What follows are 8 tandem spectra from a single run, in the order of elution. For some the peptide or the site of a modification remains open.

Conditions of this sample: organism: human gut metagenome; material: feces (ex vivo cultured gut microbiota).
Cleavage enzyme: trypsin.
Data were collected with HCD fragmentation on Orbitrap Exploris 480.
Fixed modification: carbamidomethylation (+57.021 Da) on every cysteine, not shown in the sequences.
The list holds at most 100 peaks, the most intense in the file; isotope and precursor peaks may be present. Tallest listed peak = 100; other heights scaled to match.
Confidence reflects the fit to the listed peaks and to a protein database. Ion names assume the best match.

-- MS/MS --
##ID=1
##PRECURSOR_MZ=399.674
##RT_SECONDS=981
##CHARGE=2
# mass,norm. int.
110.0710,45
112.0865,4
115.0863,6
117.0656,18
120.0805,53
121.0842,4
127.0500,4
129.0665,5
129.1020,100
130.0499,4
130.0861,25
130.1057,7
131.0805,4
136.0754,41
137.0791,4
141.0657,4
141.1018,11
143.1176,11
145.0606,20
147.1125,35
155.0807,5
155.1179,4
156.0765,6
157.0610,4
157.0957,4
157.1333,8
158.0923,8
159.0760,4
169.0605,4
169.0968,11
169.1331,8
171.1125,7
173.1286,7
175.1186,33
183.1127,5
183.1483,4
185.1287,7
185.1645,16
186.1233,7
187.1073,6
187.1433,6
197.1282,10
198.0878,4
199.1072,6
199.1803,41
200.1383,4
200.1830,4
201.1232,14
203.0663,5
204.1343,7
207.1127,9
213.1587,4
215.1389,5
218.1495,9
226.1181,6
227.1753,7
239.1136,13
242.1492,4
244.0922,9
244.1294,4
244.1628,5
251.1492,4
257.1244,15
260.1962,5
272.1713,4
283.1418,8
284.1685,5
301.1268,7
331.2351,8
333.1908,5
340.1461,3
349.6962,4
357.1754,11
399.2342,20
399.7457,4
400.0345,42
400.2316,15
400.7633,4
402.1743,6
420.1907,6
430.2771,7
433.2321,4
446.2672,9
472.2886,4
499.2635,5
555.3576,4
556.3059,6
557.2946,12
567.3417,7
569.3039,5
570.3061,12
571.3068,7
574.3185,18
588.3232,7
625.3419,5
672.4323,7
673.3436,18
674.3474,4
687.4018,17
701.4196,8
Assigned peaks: none made
Leading candidate: unassigned

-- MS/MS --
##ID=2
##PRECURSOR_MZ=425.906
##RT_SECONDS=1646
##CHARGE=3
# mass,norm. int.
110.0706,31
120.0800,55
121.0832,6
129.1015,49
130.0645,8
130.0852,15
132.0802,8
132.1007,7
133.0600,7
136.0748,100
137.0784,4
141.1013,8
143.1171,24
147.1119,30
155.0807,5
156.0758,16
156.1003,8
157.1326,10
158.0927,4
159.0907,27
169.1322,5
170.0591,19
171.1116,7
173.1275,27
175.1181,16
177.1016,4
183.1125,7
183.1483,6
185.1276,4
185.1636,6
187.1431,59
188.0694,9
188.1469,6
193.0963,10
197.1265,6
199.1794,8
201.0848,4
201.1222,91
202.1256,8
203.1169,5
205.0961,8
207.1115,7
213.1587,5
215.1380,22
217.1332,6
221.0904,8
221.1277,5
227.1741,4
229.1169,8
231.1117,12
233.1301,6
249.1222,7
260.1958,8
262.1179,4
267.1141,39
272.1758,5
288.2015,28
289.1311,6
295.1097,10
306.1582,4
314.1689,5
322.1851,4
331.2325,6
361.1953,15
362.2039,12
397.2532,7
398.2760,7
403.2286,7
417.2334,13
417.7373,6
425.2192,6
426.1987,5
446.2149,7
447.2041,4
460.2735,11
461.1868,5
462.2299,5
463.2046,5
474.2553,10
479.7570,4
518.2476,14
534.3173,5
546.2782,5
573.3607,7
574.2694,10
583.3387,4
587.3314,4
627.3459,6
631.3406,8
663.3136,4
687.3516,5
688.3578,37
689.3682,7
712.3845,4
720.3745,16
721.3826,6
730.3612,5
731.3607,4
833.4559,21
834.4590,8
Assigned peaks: [(147.1119, "y(1)+ +K"), (260.1958, "y(2)+ +I"), (397.2532, "y(3)+ +H"), (720.3745, "y(6)+ +GEH"), (833.4559, "y(7)+ +L"), (417.2334, "y(7)++"), (229.1169, "b(2)+ +DI"), (129.1015, "y(1)-H2O+"), (130.0852, "y(1)-NH3+"), (201.1222, "a(2)+"), (110.0706, "H immonium"), (202.1256, "a(2)+ iso1"), (417.7373, "y(7)++ iso1"), (721.3826, "y(6)+ iso1"), (834.4590, "y(7)+ iso1")]
Leading candidate: DITLLGEHHIK
Conf.: 0.90
Calculated mass: 1274.6983 Da
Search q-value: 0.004
Peptide ends: one end was not made by the enzyme

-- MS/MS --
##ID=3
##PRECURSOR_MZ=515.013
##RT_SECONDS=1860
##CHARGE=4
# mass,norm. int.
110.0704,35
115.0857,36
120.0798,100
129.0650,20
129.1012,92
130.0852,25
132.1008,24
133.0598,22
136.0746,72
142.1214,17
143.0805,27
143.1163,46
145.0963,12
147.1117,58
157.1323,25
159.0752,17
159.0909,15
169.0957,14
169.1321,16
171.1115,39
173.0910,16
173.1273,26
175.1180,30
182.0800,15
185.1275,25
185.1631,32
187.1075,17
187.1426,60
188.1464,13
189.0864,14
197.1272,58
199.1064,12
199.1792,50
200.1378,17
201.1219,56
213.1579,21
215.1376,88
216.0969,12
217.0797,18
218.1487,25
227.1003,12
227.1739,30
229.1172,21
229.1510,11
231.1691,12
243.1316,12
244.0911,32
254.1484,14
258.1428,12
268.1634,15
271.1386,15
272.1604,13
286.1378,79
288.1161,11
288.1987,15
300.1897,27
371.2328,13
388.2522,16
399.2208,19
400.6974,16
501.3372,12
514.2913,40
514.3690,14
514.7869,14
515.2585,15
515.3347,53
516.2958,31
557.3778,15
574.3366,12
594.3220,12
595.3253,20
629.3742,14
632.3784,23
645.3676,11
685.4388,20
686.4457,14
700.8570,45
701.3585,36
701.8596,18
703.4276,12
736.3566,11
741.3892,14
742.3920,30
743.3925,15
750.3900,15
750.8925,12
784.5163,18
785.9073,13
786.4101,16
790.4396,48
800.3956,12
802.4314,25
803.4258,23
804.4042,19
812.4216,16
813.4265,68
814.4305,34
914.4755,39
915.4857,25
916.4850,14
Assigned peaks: [(147.1117, "y(1)+ +K"), (218.1487, "y(2)+ +A"), (700.8570, "y(12)++"), (750.3900, "y(13)++ +V"), (785.9073, "y(14)++ +A"), (143.0805, "b(2)+ +AA"), (271.1386, "b(3)+ +Q"), (129.1012, "y(1)-H2O+"), (130.0852, "y(1)-NH3+"), (200.1378, "y(2)-H2O+"), (201.1219, "y(2)-NH3+"), (300.1897, "y(3)-NH3+"), (741.3892, "y(13)-H2O++"), (115.0857, "a(2)+"), (288.1161, "int(SEA)"), (110.0704, "H immonium"), (120.0798, "F immonium"), (701.3585, "y(12)++ iso1"), (701.8596, "y(12)++ iso2"), (750.8925, "y(13)++ iso1"), (786.4101, "y(14)++ iso1")]
Leading candidate: AAQSEAVGDQFEKIEHVAK
Conf.: 0.90
Calculated mass: 2056.0225 Da
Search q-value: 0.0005
Peptide ends: one end was not made by the enzyme

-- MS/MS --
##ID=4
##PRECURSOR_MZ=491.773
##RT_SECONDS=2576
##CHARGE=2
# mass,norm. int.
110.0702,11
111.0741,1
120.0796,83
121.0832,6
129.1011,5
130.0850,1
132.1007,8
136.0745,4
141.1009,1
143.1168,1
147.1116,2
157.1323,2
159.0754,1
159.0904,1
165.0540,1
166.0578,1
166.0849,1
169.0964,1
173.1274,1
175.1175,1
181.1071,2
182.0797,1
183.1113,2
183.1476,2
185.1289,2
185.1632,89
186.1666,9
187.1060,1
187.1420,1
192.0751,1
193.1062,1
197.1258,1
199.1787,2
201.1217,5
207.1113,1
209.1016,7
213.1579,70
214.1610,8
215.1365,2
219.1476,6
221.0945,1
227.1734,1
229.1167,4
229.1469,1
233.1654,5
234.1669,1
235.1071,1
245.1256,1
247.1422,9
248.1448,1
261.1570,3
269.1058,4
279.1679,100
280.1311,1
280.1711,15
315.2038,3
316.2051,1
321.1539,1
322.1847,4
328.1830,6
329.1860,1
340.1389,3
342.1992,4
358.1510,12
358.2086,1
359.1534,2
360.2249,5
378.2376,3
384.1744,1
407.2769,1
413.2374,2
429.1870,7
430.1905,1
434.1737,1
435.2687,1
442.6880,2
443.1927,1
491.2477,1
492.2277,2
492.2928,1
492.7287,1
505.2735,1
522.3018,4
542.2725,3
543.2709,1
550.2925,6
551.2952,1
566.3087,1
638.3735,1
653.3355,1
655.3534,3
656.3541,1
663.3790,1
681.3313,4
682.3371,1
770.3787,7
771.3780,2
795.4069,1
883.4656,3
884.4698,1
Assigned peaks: [(221.0945, "y(2)+ +MA"), (358.1510, "y(3)+ +H"), (429.1870, "y(4)+ +A"), (542.2725, "y(5)+ +I"), (655.3534, "y(6)+ +L"), (770.3787, "y(7)+ +D"), (883.4656, "y(8)+ +L"), (213.1579, "b(2)+ +VL"), (328.1830, "b(3)+ +D"), (340.1389, "y(3)-H2O+"), (185.1632, "a(2)+"), (181.1071, "int(AH-CO)"), (199.1787, "int(LI-CO)"), (201.1217, "int(LD-CO)"), (209.1016, "int(AH)"), (227.1734, "int(LI)"), (229.1167, "int(LD)"), (269.1058, "int(HM)"), (322.1847, "int(IAH)"), (342.1992, "int(LDL)"), (413.2374, "int(DLIA)"), (435.2687, "int(LIAH)"), (110.0702, "H immonium"), (111.0741, "H immonium iso1"), (186.1666, "a(2)+ iso1"), (214.1610, "b(2)+ iso1"), (329.1860, "b(3)+ iso1"), (359.1534, "y(3)+ iso1"), (430.1905, "y(4)+ iso1"), (543.2709, "y(5)+ iso1"), (656.3541, "y(6)+ iso1"), (771.3780, "y(7)+ iso1"), (884.4698, "y(8)+ iso1")]
Leading candidate: VLDLIAHMA
Conf.: 0.99
Calculated mass: 981.5317 Da
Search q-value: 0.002
Peptide ends: one end was not made by the enzyme

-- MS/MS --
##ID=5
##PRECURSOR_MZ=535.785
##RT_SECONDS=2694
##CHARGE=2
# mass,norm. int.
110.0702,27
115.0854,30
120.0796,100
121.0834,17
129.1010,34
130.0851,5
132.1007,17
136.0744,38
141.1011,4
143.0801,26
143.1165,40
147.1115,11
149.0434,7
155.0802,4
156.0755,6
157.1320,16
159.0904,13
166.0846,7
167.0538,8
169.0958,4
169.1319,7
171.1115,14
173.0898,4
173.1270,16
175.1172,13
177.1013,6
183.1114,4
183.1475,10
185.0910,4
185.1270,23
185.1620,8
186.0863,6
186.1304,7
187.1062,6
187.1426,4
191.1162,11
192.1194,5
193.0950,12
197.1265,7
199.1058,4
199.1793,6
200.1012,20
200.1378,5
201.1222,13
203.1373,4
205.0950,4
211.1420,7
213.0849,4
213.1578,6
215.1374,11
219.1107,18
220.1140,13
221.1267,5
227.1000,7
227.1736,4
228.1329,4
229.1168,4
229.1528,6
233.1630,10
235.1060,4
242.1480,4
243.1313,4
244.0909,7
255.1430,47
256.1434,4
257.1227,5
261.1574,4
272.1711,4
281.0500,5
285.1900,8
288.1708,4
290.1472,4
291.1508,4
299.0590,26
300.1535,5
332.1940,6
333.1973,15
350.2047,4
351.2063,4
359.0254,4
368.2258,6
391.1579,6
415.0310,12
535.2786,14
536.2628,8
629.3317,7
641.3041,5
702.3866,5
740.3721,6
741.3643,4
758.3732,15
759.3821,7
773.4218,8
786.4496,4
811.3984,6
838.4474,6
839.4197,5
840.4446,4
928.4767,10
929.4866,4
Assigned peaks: [(255.1430, "y(2)+ +HV"), (368.2258, "y(3)+ +I"), (629.3317, "y(5)+ +NF"), (758.3732, "y(6)+ +E"), (928.4767, "y(8)+ +GI"), (143.0801, "b(2)+ +AA"), (200.1012, "b(3)+ +G"), (740.3721, "y(6)-H2O+"), (115.0854, "a(2)+"), (242.1480, "int(AGI)"), (300.1535, "int(GIE)"), (391.1579, "int(ENF)"), (110.0702, "H immonium"), (120.0796, "F immonium"), (121.0834, "F immonium iso1"), (256.1434, "y(2)+ iso1"), (759.3821, "y(6)+ iso1"), (929.4866, "y(8)+ iso1")]
Leading candidate: AAGIENFIHV
Conf.: 0.99
Calculated mass: 1069.5556 Da
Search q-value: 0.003
Peptide ends: one end was not made by the enzyme

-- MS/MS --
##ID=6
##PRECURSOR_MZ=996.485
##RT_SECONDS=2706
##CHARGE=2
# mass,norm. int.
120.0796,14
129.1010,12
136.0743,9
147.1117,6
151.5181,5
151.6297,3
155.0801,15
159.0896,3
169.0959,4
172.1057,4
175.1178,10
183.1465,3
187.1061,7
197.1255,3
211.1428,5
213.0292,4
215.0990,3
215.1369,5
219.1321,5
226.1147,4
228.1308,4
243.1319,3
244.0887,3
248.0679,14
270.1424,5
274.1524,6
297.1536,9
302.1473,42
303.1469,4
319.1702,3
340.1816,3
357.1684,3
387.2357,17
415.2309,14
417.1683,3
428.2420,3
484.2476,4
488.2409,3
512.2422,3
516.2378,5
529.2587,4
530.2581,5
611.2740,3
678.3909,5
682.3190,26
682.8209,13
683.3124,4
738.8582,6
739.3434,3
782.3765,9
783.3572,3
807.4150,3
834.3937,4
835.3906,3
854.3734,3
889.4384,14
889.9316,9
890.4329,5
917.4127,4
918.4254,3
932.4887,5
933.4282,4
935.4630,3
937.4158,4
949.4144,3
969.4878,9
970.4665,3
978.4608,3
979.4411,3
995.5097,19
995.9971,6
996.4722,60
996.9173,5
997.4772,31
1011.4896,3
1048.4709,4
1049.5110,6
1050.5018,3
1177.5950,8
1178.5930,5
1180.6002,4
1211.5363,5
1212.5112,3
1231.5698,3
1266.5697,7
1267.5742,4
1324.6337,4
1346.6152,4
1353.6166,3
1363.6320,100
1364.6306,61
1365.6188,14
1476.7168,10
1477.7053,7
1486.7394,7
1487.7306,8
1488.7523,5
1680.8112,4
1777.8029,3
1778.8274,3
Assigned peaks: [(175.1178, "y(1)+ +R"), (678.3909, "y(6)+"), (807.4150, "y(7)+ +E"), (1049.5110, "y(9)+ +NQ"), (1266.5697, "y(11)+ +GC"), (1363.6320, "y(12)+ +P"), (682.3190, "y(12)++"), (1476.7168, "y(13)+ +L"), (738.8582, "y(13)++"), (1680.8112, "y(15)+ +GF"), (889.4384, "y(16)++ +P"), (215.0990, "b(2)+ +DV"), (516.2378, "b(5)+ +PGF"), (1346.6152, "y(12)-NH3+"), (187.1061, "a(2)+"), (996.4722, "parent++"), (228.1308, "int(GGI)"), (302.1473, "int(PGF)"), (415.2309, "int(PGFL)"), (120.0796, "F immonium"), (136.0743, "Y immonium"), (682.8209, "y(12)++ iso1"), (1267.5742, "y(11)+ iso1"), (1364.6306, "y(12)+ iso1")]
Leading candidate: DVPGFLPGCNQEYGGIIR
Conf.: 0.90
Calculated mass: 1990.9571 Da
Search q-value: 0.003
Peptide ends: one end was not made by the enzyme

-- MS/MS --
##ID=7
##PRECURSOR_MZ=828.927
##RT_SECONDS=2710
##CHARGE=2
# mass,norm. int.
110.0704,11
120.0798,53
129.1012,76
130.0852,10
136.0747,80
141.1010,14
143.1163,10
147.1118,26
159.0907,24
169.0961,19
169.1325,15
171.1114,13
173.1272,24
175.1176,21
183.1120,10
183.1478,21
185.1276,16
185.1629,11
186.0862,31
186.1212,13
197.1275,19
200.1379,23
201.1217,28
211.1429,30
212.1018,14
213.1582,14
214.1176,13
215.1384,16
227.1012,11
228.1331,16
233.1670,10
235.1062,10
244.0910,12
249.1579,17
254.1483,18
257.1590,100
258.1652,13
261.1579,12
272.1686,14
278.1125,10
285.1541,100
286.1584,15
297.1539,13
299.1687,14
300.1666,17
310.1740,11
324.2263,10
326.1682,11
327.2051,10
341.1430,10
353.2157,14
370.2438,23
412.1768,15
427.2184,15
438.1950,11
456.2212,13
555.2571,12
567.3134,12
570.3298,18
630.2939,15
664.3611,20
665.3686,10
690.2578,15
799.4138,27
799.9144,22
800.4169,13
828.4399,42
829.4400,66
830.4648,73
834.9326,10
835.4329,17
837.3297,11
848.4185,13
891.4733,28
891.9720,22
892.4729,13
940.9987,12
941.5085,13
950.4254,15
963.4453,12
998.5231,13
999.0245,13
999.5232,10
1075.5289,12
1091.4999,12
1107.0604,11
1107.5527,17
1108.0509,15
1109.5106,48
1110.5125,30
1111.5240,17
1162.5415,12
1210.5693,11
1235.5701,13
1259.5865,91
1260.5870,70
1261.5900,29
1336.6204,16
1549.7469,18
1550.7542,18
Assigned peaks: [(147.1118, "y(1)+ +K"), (310.1740, "y(2)+ +Y"), (570.3298, "y(4)+ +FL"), (848.4185, "y(6)+ +YD"), (963.4453, "y(7)+ +D"), (1091.4999, "y(8)+ +Q"), (1162.5415, "y(9)+ +A"), (1259.5865, "y(10)+ +P"), (630.2939, "y(10)++"), (186.0862, "b(3)+ +AGG"), (285.1541, "b(4)+ +V"), (129.1012, "y(1)-H2O+"), (130.0852, "y(1)-NH3+"), (257.1590, "a(4)+"), (214.1176, "int(GGV)"), (297.1539, "int(PAQ)"), (412.1768, "int(PAQD)"), (120.0798, "F immonium"), (136.0747, "Y immonium"), (258.1652, "a(4)+ iso1"), (286.1584, "b(4)+ iso1"), (1260.5870, "y(10)+ iso1"), (1261.5900, "y(10)+ iso2")]
Leading candidate: AGGVIPAQDYDFLYK
Conf.: 0.90
Calculated mass: 1655.8195 Da
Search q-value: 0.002
Peptide ends: one end was not made by the enzyme

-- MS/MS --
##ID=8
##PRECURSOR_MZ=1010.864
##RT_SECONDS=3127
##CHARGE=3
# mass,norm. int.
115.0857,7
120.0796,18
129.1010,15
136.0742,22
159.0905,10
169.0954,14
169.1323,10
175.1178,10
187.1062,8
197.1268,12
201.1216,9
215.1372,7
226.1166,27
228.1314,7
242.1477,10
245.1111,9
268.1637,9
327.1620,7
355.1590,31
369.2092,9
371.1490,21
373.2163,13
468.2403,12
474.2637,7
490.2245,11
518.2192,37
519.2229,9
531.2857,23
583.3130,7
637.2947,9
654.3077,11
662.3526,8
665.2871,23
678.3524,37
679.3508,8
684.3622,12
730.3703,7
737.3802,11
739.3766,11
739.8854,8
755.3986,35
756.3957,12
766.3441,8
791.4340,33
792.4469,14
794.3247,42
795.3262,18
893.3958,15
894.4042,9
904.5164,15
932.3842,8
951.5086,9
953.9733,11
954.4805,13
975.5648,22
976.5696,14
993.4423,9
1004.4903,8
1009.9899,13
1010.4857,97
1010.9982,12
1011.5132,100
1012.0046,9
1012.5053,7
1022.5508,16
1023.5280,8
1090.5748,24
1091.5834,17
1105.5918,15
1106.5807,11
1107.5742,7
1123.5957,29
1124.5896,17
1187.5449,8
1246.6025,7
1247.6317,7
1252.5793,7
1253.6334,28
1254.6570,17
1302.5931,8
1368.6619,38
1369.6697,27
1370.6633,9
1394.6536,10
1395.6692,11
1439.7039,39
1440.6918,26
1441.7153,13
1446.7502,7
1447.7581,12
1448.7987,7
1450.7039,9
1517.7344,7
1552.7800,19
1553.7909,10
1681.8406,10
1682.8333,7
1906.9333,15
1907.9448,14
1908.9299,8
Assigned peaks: [(175.1178, "y(1)+ +R"), (373.2163, "y(3)+ +PT"), (474.2637, "y(4)+ +T"), (531.2857, "y(5)+ +G"), (678.3524, "y(6)+ +F"), (791.4340, "y(7)+ +I"), (904.5164, "y(8)+ +I"), (975.5648, "y(9)+ +A"), (1090.5748, "y(10)+ +D"), (1253.6334, "y(11)+ +Y"), (1368.6619, "y(12)+ +D"), (1450.7039, "b(15)+"), (1441.7153, "y(27)-H2O++"), (1004.4903, "parent-NH3+++"), (268.1637, "int(APV)"), (327.1620, "int(TPQ)"), (355.1590, "int(PQE)"), (369.2092, "int(PVAT)"), (468.2403, "int(PQEL)"), (120.0796, "F immonium"), (136.0742, "Y immonium"), (679.3508, "y(6)+ iso1"), (976.5696, "y(9)+ iso1"), (1091.5834, "y(10)+ iso1"), (1369.6697, "y(12)+ iso1"), (1370.6633, "y(12)+ iso2")]
Leading candidate: AGGKTQNAPVATPQELPDYDAIIFGTPTR via the M+2 peak
Conf.: 0.85
Calculated mass: 3027.5302 Da